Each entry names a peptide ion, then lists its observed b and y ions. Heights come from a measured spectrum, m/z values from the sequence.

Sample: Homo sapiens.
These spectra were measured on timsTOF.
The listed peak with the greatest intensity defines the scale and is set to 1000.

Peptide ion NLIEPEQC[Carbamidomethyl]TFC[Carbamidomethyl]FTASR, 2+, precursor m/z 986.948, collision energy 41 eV
[262.151, 319][y_2] [333.188, 411][y_3] [341.218, 585][b_3] [434.236, 244][y_4] [470.261, 1000][b_4] [581.304, 248][y_5] [696.356, 141][b_6] [741.335, 270][y_6] [824.415, 378][b_7] [989.451, 219][y_8]
[1149.482, 307][y_9] [1277.540, 144][y_10] [1406.583, 193][y_11] [1503.635, 215][y_12] [1632.678, 126][y_13]

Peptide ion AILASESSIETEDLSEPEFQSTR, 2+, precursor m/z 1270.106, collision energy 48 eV
[363.199, 503][y_3] [491.257, 550][y_4] [638.326, 543][y_5] [759.388, 423][b_8] [864.421, 1000][y_7] [872.472, 477][b_9] [993.464, 550][y_8] [1080.496, 322][y_9]

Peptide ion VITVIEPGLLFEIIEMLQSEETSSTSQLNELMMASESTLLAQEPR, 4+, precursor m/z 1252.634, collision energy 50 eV
[272.172, 408][y_2] [314.207, 461][b_3] [413.276, 923][b_4] [526.360, 762][b_5] [529.273, 423][y_4] [600.310, 854][y_5] [655.403, 285][b_6] [713.394, 423][y_6] [826.478, 562][y_7] [927.526, 223][y_8]
[1014.558, 554][y_9] [1035.645, 285][b_10] [1124.551, 592][y_20++] [1230.632, 1000][y_11] [1301.670, 492][y_12]

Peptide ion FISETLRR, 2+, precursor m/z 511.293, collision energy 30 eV
[261.160, 371][b_2] [348.192, 266][b_3] [444.304, 324][y_3] [477.234, 185][b_4] [545.352, 386][y_4] [578.282, 154][b_5] [674.394, 286][y_5] [761.426, 1000][y_6] [847.467, 309][b_7] [874.510, 371][y_7]

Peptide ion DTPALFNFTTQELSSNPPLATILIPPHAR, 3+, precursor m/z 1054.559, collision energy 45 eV
[385.172, 291][b_4] [458.790, 479][y_8++] [498.256, 521][b_5] [577.320, 1000][y_5] [645.324, 459][b_6] [690.405, 235][y_6] [698.427, 959][y_13++] [759.367, 362][b_7] [803.489, 459][y_7] [899.023, 791][y_17++]
[906.436, 444][b_8] [916.573, 168][y_8] [1007.483, 158][b_9] [1017.620, 286][y_9] [1128.621, 373][y_21++] [1259.177, 704][y_23++] [1298.794, 347][y_12] [1332.711, 352][y_24++] [1389.253, 179][y_25++] [1395.847, 148][y_13]
[1478.716, 301][b_13]

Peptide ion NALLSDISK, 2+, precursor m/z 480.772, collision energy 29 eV
[299.171, 108][b_3] [347.229, 82][y_3] [412.255, 196][b_4] [462.256, 271][y_4] [549.288, 367][y_5] [614.314, 136][b_6] [662.372, 1000][y_6] [775.456, 236][y_7] [846.493, 136][y_8]

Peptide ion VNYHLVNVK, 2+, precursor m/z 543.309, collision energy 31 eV
[459.293, 198][y_4] [514.241, 395][b_4] [572.377, 182][y_5] [627.325, 283][b_5] [709.436, 1000][y_6] [726.393, 143][b_6] [840.436, 170][b_7] [872.499, 216][y_7] [939.505, 152][b_8] [986.542, 134][y_8]

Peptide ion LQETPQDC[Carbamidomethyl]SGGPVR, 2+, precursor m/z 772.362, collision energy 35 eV
[485.283, 1000][y_5] [572.315, 448][y_6] [732.346, 533][y_7] [812.378, 561][b_7] [1072.484, 1000][y_10] [1173.532, 365][y_11] [1302.574, 327][y_12]

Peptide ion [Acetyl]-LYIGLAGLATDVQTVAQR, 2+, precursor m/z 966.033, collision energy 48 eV
[319.165, 1000][b_2] [374.215, 525][y_3] [432.249, 206][b_3] [489.271, 538][b_4] [574.331, 375][y_5] [602.355, 375][b_5] [673.392, 769][b_6] [702.389, 638][y_6] [730.413, 525][b_7] [801.458, 387][y_7]
[843.497, 250][b_8] [916.485, 356][y_8] [1017.532, 456][y_9] [1088.569, 562][y_10] [1201.654, 400][y_11] [1229.678, 194][b_12] [1258.675, 344][y_12] [1329.712, 181][y_13] [1442.796, 162][y_14] [1499.818, 194][y_15]

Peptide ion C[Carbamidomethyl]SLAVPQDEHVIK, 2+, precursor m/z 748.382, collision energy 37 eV
[359.265, 189][y_3] [361.154, 679][b_3] [432.191, 440][b_4] [531.260, 1000][b_5] [740.394, 490][y_6] [965.505, 918][y_8] [1064.573, 289][y_9] [1135.611, 233][y_10]

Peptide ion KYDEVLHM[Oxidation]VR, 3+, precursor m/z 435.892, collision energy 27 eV
[274.187, 518][y_2] [279.644, 583][y_4++] [292.166, 389][b_2] [336.187, 490][y_5++] [385.721, 458][y_6++] [407.193, 482][b_3] [421.223, 769][y_3] [450.242, 421][y_7++] [507.755, 668][y_8++] [536.235, 154][b_4]
[558.282, 627][y_4] [589.287, 514][y_9++] [635.304, 296][b_5] [671.366, 1000][y_5] [748.388, 373][b_6] [770.434, 389][y_6] [885.446, 206][b_7] [899.477, 283][y_7] [1014.504, 567][y_8]

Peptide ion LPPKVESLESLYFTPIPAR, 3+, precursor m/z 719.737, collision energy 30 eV
[277.176, 911][y_5++] [327.700, 842][y_6++] [343.209, 549][y_3] [456.293, 653][y_4] [497.284, 772][b_9++] [535.360, 238][b_5] [539.308, 797][y_9++] [540.800, 629][b_10++] [553.346, 1000][y_5] [597.342, 832][b_11++]
[647.346, 114][y_11++] [654.393, 812][y_6] [664.403, 238][b_6] [678.874, 456][b_12++] [747.404, 589][y_13++] [751.435, 381][b_7] [752.408, 332][b_13++] [801.462, 520][y_7] [802.932, 861][b_14++] [864.519, 361][b_8]
[908.001, 708][b_16++] [956.527, 530][b_17++] [964.525, 163][y_8] [974.033, 322][y_17++] [993.562, 332][b_9] [1077.609, 173][y_9] [1080.594, 277][b_10] [1164.641, 228][y_10] [1193.678, 218][b_11] [1293.684, 173][y_11]
[1356.741, 267][b_12] [1503.809, 173][b_13]

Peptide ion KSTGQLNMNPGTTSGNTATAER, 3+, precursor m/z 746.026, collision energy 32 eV
[487.740, 916][b_9++] [536.266, 923][b_10++] [564.777, 777][b_11++] [648.331, 738][y_6] [688.824, 977][y_14++] [762.374, 469][y_7] [794.873, 1000][b_16++] [819.396, 754][y_8] [845.397, 500][b_17++] [860.429, 700][b_8]
[906.428, 492][y_9] [974.472, 438][b_9] [1007.475, 554][y_10] [1031.479, 208][b_21++] [1128.547, 261][b_11] [1165.544, 346][y_12] [1262.597, 246][y_13]